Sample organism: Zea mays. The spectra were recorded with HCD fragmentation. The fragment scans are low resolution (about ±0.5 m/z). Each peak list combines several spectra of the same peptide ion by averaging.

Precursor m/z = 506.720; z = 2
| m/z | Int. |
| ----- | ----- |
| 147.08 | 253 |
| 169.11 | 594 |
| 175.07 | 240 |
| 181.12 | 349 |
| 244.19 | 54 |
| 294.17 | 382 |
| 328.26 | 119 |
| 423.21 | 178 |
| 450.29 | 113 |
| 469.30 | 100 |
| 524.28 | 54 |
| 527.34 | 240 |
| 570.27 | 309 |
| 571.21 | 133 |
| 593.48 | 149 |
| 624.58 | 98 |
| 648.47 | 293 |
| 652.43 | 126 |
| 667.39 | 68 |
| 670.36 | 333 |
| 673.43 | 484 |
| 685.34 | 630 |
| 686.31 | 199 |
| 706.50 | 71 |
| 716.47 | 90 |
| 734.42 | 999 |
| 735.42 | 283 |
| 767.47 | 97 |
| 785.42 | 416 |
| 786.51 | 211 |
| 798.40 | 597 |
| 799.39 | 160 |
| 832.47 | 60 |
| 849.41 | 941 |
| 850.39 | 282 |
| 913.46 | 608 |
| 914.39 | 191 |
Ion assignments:
ion	m/z
y5	685.34
y7	913.46
y6	798.40
y2	294.17
y4	570.27
y1	147.08
y5 iso1	686.31
y7 iso1	914.39
y3	423.21
y6 iso1	799.39
y4 iso1	571.21
b3	328.26
y5-18	667.39
Assignment: VDLDM[+15.9949]EM[+15.9949]K
Confidence: 99%
PTMs: oxidation on M5 and oxidation on M7 | Formula: C40H69N9O17S2 | Monoisotopic mass: 1011.4253 Da | Residues the ladder does not order: none